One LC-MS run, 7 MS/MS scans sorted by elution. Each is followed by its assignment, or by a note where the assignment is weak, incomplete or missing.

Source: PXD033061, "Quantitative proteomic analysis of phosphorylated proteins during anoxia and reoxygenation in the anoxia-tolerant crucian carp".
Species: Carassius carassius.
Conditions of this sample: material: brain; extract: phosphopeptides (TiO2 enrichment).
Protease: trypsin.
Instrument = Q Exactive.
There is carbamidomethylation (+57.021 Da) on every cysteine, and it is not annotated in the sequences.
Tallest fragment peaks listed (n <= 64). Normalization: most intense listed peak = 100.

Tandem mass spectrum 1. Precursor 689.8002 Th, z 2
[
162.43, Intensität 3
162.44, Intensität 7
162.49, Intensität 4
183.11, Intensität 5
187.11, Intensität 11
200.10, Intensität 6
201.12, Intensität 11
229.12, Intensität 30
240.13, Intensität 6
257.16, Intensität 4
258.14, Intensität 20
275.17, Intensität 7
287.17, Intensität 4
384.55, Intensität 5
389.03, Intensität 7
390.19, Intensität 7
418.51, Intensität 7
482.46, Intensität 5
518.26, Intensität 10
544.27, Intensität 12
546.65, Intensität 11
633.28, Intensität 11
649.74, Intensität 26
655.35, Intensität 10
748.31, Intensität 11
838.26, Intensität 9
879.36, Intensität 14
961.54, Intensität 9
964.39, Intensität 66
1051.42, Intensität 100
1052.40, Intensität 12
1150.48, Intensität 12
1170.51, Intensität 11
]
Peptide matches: none found
Neutral mass: 1377.586 Da

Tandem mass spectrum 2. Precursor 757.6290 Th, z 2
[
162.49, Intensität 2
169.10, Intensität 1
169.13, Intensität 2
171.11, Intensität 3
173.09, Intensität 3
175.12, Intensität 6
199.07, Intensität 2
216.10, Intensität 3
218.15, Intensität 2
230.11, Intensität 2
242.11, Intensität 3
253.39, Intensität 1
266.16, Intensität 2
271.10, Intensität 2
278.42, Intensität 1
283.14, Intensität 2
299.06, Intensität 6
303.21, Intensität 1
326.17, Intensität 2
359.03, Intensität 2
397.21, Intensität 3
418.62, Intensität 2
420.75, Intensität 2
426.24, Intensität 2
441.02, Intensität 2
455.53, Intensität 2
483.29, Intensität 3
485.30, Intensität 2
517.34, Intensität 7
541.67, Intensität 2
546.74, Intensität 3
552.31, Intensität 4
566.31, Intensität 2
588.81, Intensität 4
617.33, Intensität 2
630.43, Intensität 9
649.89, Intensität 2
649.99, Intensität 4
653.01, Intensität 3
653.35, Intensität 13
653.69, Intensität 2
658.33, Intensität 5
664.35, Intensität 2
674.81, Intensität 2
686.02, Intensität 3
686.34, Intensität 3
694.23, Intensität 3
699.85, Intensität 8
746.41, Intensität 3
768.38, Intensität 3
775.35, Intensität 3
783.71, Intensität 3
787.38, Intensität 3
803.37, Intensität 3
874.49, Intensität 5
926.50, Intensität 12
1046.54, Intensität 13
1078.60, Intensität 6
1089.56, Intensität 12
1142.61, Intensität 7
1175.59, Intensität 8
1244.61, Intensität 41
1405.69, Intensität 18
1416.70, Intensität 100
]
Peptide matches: none found
Neutral mass: 1513.243 Da

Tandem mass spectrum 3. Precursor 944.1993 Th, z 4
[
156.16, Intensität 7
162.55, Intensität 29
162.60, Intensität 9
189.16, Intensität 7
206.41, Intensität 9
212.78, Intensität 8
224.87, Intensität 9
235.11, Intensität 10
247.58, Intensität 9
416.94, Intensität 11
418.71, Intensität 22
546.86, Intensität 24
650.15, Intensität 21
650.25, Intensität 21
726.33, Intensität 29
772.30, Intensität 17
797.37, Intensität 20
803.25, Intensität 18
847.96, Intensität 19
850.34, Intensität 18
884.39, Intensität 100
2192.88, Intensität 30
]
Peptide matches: unidentified
Neutral mass: 3772.768 Da

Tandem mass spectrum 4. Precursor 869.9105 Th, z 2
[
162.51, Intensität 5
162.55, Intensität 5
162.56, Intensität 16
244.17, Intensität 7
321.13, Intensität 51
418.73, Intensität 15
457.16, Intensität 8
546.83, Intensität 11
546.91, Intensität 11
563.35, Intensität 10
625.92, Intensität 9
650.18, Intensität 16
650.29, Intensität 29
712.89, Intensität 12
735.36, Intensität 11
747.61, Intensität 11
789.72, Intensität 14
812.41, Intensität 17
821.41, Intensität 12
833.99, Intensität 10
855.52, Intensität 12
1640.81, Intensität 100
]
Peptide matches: unassigned
Neutral mass: 1737.806 Da

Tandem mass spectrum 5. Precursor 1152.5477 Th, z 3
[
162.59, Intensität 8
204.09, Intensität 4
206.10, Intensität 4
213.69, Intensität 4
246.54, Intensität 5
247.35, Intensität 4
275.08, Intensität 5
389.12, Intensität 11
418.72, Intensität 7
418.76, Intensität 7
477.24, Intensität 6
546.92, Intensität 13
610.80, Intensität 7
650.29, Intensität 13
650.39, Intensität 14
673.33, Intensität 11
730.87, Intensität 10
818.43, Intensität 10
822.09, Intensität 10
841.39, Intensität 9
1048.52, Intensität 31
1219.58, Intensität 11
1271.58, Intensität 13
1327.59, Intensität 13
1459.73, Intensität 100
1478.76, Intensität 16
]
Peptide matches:
* NNCITEGGCHVLAAALNSNPSNLTELDLSENK	tentative
Neutral mass: 3454.621 Da
Peak identities: y4 (477.24), y7 (818.43), y9 (1048.52), y13 (1459.73), b3 (389.12), b16^2 (841.39), y12-NH3^2 (673.33)

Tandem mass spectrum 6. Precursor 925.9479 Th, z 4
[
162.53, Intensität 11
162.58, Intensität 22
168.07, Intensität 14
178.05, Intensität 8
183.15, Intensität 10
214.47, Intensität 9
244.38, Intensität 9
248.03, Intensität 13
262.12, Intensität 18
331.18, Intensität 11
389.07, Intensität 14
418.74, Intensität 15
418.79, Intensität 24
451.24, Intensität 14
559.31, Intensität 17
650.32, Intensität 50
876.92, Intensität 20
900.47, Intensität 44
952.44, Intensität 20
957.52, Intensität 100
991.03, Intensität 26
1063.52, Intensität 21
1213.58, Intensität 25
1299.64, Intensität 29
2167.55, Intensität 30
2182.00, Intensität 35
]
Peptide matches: not identified
Neutral mass: 3699.762 Da

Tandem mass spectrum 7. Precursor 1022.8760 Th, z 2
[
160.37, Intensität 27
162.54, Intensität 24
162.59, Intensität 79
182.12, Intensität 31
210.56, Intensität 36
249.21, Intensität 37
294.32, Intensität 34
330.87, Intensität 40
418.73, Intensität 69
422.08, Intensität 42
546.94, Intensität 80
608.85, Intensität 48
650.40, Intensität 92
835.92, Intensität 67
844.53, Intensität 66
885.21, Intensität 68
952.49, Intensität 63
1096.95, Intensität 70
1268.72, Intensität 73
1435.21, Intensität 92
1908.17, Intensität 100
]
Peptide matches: not identified
Neutral mass: 2043.737 Da